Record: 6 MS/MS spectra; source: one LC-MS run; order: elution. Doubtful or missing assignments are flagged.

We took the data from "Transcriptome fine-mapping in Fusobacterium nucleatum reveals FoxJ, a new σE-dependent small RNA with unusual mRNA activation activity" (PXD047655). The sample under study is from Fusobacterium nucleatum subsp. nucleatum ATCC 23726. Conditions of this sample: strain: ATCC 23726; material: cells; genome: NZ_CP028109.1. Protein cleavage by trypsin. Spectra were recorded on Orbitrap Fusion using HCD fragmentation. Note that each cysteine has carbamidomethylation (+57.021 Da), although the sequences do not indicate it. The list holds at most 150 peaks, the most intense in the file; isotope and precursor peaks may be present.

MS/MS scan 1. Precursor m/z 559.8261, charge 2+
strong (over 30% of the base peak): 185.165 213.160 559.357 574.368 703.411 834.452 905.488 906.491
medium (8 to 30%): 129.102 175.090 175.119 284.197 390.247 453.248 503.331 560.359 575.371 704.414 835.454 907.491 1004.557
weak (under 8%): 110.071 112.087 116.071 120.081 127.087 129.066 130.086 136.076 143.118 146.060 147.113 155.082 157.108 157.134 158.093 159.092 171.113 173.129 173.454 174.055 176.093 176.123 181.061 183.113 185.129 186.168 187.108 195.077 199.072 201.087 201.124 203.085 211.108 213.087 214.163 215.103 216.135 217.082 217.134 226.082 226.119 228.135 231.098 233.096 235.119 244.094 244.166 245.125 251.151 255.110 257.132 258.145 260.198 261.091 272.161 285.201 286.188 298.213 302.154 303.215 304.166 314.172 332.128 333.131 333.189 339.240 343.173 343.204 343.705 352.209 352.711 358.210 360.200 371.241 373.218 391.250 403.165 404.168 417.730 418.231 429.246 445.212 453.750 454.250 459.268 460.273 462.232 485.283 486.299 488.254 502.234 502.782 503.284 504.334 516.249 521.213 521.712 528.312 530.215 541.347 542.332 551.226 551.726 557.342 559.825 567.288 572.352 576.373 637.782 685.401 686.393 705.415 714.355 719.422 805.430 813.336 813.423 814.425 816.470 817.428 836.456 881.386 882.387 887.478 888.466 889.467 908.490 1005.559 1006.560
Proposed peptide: IVAMEALSKR as its M+1 isotope 80%; alternatively LVAMEALSKR as its M+1 isotope 15%
Fragment matches for the leading candidate: 175.12 y1, 303.22 y2, 390.25 y3, 503.33 y4, 574.37 y5, 703.41 y6, 352.21 y6^2, 834.45 y7, 417.73 y7^2, 905.49 y8, 453.25 y8^2, 1004.56 y9, 502.78 y9^2, 213.16 b2, 284.20 b3, 157.11 y1-H2O, 158.09 y1-NH3, 286.19 y2-NH3, 373.22 y3-NH3, 486.30 y4-NH3, 557.34 y5-NH3, 685.40 y6-H2O, 343.20 y6-H2O^2, 817.43 y7-NH3, 887.48 y8-H2O, 888.47 y8-NH3, 185.17 a2, 143.12 VA-CO internal, 157.13 AL-CO internal, 171.11 VA internal, 173.13 LS-CO internal, 175.09 AM-CO internal, 183.11 LS-H2O internal, 185.13 AL internal, 201.09 EA internal, 201.12 LS internal, 203.09 AM internal, 216.14 SK internal, 233.10 ME-CO internal, 261.09 ME internal, 272.16 ALS internal, 302.15 VAM internal, 314.17 EAL internal, 332.13 AME internal, 403.17 AMEA internal, 445.21 MEAL internal, 112.09 immonium R-NH3, 176.09 AM-CO internal+i, 176.12 y1+i, 186.17 a2+i, 214.16 b2+i, 285.20 b3+i, 333.13 AME internal+i, 343.71 y6-H2O^2+i, 352.71 y6^2+i, 391.25 y3+i, 404.17 AMEA internal+i, 418.23 y7^2+i, 453.75 y8^2+i, 454.25 y8^2+2i, 503.28 y9^2+i, 504.33 y4+i, 575.37 y5+i, 576.37 y5+2i, 704.41 y6+i, 705.42 y6+2i, 835.45 y7+i, 836.46 y7+2i, 889.47 y8-NH3+i, 906.49 y8+i, 907.49 y8+2i, 908.49 y8+3i, 1005.56 y9+i, 1006.56 y9+2i

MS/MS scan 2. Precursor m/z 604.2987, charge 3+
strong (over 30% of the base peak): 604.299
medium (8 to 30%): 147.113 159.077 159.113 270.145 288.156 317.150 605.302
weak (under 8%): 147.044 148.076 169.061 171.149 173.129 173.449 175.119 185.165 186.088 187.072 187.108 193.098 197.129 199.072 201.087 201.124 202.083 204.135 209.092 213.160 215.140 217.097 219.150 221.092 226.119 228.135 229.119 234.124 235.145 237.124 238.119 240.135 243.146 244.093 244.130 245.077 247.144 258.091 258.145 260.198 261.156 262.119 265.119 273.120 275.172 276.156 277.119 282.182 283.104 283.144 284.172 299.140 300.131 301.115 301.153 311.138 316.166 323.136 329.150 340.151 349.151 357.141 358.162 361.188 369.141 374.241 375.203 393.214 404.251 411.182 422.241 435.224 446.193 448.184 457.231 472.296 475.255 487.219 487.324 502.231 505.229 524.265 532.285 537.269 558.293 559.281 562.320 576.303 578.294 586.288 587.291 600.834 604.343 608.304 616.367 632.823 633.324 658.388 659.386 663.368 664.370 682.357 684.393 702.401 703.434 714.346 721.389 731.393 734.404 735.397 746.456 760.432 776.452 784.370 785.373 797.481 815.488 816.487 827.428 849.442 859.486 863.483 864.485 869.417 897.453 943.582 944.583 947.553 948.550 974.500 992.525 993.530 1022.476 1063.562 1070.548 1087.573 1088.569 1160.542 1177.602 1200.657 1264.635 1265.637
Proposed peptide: no peptide assigned

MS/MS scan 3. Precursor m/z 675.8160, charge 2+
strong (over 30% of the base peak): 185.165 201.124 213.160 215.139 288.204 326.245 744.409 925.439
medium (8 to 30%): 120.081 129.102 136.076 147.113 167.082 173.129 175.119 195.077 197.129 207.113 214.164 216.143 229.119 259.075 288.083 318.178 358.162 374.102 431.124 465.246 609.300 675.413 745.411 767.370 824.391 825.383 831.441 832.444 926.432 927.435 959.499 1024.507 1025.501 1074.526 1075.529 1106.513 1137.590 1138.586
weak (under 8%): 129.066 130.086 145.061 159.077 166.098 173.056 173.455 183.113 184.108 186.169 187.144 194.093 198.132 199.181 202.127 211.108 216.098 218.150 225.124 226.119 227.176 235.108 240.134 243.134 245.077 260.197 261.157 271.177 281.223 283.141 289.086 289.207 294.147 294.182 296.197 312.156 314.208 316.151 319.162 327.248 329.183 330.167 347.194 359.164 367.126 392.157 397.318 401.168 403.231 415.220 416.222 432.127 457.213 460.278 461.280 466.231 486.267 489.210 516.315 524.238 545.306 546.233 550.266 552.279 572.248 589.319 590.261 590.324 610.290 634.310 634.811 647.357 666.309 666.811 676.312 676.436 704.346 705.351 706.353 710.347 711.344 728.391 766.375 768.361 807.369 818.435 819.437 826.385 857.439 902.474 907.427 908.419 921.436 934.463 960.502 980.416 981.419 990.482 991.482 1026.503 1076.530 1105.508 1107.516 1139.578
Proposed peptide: QM(ox)DGASPMLDLR as its M+1 isotope 70%; alternatively QM(ox)DGASPMIDLR as its M+1 isotope 30%
Fragment matches for the leading candidate: 175.12 y1, 288.20 y2, 403.23 y3, 516.32 y4, 647.36 y5, 744.41 y6, 831.44 y7, 416.22 y7^2, 902.47 y8, 959.50 y9, 1074.53 y10, 271.18 y2-NH3, 259.08 b2-NH3, 374.10 b3-NH3, 431.12 b4-NH3, 666.31 prec-H2O^2, 216.10 GAS internal, 457.21 PMLD internal, 289.21 y2+i, 432.13 b4-NH3+i, 666.81 prec-H2O^2+i, 745.41 y6+i, 832.44 y7+i, 960.50 y9+i, 1075.53 y10+i, 1076.53 y10+2i

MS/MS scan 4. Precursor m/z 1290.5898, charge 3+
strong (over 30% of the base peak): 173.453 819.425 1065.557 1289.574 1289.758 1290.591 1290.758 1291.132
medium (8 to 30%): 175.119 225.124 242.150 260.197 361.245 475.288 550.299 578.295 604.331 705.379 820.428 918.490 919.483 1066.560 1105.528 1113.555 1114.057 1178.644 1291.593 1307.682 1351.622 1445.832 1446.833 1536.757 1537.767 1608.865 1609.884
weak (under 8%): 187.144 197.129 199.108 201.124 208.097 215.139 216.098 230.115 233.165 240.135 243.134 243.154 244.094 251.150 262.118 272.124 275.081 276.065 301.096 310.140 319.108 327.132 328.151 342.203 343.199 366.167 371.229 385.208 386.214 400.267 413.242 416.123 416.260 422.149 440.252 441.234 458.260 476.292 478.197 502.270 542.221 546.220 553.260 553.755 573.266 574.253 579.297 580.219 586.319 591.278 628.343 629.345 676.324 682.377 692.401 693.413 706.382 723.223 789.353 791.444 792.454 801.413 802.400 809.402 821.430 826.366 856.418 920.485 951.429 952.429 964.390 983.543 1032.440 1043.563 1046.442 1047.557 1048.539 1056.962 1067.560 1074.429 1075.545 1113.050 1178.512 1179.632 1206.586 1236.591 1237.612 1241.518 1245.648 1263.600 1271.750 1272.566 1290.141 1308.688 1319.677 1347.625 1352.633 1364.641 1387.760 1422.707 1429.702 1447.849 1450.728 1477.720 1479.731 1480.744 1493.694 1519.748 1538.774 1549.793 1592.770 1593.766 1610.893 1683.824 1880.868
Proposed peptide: LQPTELHPEM(ox)ATLDCGTCNFGGDEIFVNTENTIK as its M+2 isotope 85%; alternatively LQPTELHPEM(ox)ATLDCGTCN(deam)FGGDEIFVNTENTIK as its M+1 isotope 10%
Fragment matches for the leading candidate: 260.20 y2, 361.25 y3, 475.29 y4, 604.33 y5, 705.38 y6, 918.49 y8, 1065.56 y9, 1178.64 y10, 1307.68 y11, 1422.71 y12, 1479.73 y13, 1536.76 y14, 1683.82 y15, 242.15 b2, 440.25 b4, 682.38 b6, 1263.60 b11, 1364.64 b12, 1592.77 b14, 458.26 y4-NH3, 586.32 y5-H2O, 1047.56 y9-H2O, 1048.54 y9-NH3, 225.12 b2-NH3, 1347.63 b12-NH3, 187.14 TL-CO internal, 197.13 TL-H2O internal, 199.11 PT internal, 215.14 TL internal, 216.10 NT internal, 243.13 EL internal, 244.09 EN internal, 251.15 LH internal, 262.12 NF internal, 275.08 CN internal, 276.07 DC internal, 301.10 CGT-H2O internal, 310.14 PTE-H2O internal, 319.11 CGT internal, 328.15 PTE internal, 422.15 CNF internal, 441.23 PTEL internal, 546.22 PEM(ox)AT internal, 578.30 PTELH internal, 243.15 b2+i, 476.29 y4+i, 579.30 PTELH internal+i, 706.38 y6+i, 1066.56 y9+i, 1067.56 y9+2i, 1308.69 y11+i, 1480.74 y13+i, 1537.77 y14+i, 1538.77 y14+2i, 1593.77 b14+i

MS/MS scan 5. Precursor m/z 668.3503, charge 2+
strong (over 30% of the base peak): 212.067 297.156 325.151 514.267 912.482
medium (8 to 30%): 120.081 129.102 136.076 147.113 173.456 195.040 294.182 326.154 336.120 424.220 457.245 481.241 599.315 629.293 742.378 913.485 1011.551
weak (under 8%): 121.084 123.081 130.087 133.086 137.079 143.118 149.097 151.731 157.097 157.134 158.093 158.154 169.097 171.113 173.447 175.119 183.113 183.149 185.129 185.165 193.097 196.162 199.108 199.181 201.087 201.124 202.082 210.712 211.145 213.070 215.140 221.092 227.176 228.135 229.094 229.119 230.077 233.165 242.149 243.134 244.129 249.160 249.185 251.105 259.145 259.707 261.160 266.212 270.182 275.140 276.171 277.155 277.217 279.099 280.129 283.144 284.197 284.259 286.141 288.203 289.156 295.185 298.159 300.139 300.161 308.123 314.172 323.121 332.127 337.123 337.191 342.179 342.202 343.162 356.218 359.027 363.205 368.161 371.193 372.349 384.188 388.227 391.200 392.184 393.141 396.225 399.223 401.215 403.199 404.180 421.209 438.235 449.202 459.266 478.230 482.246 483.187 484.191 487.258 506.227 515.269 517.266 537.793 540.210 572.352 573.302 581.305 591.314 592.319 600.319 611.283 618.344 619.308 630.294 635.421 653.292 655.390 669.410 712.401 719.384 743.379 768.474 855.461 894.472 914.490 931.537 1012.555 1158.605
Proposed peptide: N(-nh3)NLVGLLDGYFK 35%; alternatively NN(-nh3)LVGLLDGYFK 35%; alternatively none of these 30%
Fragment matches for the leading candidate: 147.11 y1, 294.18 y2, 457.25 y3, 514.27 y4, 629.29 y5, 742.38 y6, 855.46 y7, 912.48 y8, 1011.55 y9, 212.07 b2, 325.15 b3, 424.22 b4, 481.24 b5, 129.10 y1-H2O, 130.09 y1-NH3, 276.17 y2-H2O, 277.16 y2-NH3, 611.28 y5-H2O, 894.47 y8-H2O, 195.04 b2-NH3, 308.12 b3-NH3, 297.16 a3, 396.23 a4, 143.12 GL-CO internal, 157.10 VG internal, 171.11 GL internal, 193.10 GY-CO internal, 199.18 LL-CO internal, 201.12 LD-CO internal, 221.09 GY internal, 227.18 LL internal, 228.14 NL internal, 229.12 LD internal, 270.18 LVG internal, 284.20 GLL internal, 286.14 LDG internal, 336.12 DGY internal, 342.20 LLD internal, 368.16 GYF internal, 399.22 GLLD internal, 449.20 LDGY internal, 483.19 DGYF internal, 120.08 immonium F, 136.08 immonium Y, 121.08 immonium F+i, 137.08 immonium Y+i, 213.07 b2+i, 295.19 y2+i, 298.16 a3+i, 326.15 b3+i, 337.12 DGY internal+i, 482.25 b5+i, 484.19 DGYF internal+i, 515.27 y4+i, 630.29 y5+i, 743.38 y6+i, 913.49 y8+i, 914.49 y8+2i, 1012.56 y9+i

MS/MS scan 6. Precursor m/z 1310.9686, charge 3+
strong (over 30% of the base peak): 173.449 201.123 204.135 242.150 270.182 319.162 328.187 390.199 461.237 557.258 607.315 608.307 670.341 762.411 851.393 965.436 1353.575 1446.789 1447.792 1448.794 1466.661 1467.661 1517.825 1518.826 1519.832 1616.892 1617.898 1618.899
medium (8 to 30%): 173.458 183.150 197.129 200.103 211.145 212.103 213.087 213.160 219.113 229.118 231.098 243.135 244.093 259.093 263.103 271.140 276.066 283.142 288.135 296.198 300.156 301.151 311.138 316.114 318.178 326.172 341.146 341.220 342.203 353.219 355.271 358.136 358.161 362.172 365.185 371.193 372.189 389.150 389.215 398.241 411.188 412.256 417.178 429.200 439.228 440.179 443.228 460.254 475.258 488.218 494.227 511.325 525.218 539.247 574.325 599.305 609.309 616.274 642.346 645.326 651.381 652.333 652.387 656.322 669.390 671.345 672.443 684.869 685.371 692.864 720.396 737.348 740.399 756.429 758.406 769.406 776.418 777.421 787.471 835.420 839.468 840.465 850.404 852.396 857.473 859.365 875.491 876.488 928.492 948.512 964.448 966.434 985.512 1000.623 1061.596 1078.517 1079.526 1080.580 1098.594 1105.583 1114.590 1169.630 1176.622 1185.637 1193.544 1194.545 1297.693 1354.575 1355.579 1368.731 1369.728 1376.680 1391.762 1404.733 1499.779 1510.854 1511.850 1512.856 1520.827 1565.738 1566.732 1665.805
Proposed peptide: VGIIGAGTM(ox)GAGIAQAFAQTEGFTVVLCDINNEFAAN(deam)GK as its M+1 isotope 90%
Fragment matches: 204.14 y2, 319.16 y3, 390.20 y4, 461.24 y5, 608.31 y6, 737.35 y7, 851.39 y8, 965.44 y9, 1078.52 y10, 1193.54 y11, 1353.58 y12, 1466.66 y13, 1565.74 y14, 270.18 b3, 511.33 b6, 669.39 b8, 1114.59 b13, 1185.64 b14, 301.15 y3-H2O, 372.19 y4-H2O, 651.38 b8-H2O, 242.15 IGA internal, 244.09 AN(deam)G internal, 271.14 AQA internal, 341.22 GIIG internal, 358.14 NNE internal, 389.15 LCD internal, 488.22 VLCD internal, 609.31 y6+i, 652.39 b8-H2O+i, 852.40 y8+i, 966.43 y9+i, 1079.53 y10+i, 1194.55 y11+i, 1354.58 y12+i, 1355.58 y12+2i, 1467.66 y13+i, 1566.73 y14+i